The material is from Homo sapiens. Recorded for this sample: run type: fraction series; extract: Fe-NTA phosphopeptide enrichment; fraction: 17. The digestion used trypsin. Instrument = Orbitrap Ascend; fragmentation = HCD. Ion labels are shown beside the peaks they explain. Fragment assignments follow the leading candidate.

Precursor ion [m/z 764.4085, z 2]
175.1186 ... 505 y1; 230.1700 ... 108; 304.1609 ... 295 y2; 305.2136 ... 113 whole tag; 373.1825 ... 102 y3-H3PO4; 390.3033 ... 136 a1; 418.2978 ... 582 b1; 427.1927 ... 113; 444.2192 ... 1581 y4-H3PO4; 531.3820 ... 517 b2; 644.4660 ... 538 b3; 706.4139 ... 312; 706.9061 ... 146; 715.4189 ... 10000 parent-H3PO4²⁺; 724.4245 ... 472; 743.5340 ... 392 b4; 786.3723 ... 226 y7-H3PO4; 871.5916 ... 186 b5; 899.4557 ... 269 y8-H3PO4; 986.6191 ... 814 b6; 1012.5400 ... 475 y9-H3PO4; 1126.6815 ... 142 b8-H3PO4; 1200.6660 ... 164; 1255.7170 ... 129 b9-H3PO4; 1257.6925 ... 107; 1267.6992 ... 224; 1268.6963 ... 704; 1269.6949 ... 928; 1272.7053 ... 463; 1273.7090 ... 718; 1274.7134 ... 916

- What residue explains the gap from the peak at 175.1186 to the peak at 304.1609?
  The residue matching the gap of 129.0423 is glutamate (E), residue mass 129.0426.

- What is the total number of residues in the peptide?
  It has 10 residues.

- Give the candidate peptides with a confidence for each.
  #1 [TMTpro]-LLIVQDAS[Phospho]ER (prob. 0.99)

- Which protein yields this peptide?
  STARD3 N-terminal-like protein (STARD3NL, O95772), residues 186 to 195.

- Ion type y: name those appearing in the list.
  y1 and y2.